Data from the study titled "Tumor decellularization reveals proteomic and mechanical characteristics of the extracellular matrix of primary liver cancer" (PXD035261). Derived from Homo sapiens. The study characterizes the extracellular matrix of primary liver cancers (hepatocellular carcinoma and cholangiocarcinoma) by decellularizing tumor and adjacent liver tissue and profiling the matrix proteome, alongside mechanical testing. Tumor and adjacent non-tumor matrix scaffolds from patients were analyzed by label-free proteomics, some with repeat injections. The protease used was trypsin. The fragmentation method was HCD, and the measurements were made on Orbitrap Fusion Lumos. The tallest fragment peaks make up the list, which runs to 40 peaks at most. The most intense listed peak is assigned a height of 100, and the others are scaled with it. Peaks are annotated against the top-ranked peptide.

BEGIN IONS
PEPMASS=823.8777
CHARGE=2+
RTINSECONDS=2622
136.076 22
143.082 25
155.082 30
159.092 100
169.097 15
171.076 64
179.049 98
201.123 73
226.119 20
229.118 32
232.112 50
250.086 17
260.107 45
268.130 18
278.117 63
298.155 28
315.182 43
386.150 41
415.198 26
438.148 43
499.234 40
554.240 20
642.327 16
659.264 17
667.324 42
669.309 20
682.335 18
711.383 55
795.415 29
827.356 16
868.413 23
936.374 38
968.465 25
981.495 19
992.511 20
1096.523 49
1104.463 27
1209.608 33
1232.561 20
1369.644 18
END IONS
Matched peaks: W immonium at 159.092 | PA internal at 169.097 | y1 at 179.049 | a2 at 201.123 | b2 at 229.118 | y2-H2O at 260.107 | y2 at 278.117 | WK internal at 315.182 | PC(+57.02)Q internal at 386.150 | b3 at 415.198 | y3 at 438.148 | PC(+57.02)QI internal at 499.234 | PAPC(+57.02)Q internal at 554.240 | PC(+57.02)QIC(+57.02) internal at 659.264 | PAPC(+57.02)QI internal at 667.324 | b6 at 711.383 | y7 at 936.374 | b8 at 968.465 | b9 at 1096.523 | y9 at 1104.463 | b10 at 1209.608 | y10 at 1232.561 | b11 at 1369.644
Top candidate: DIWKPAPC(+57.02)QIC(+57.02)VC(+57.02) - firm
Modifications: carbamidomethylation on C8, carbamidomethylation on C11 and carbamidomethylation on C13 | Chemical formula: C71H111N19O20S3 | Precursor mass error: -0.4 ppm | Cleavages seen: 9 of 12 | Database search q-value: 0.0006 | Protein: Collagen alpha-2(V) chain (COL5A2, P05997) | Taxon: Homo sapiens | Precursor neutral mass: 1645.741 Da | Cleavage: one end was not made by the enzyme | Stretches of unproven order: D1-I2, P5-A6, P7-C8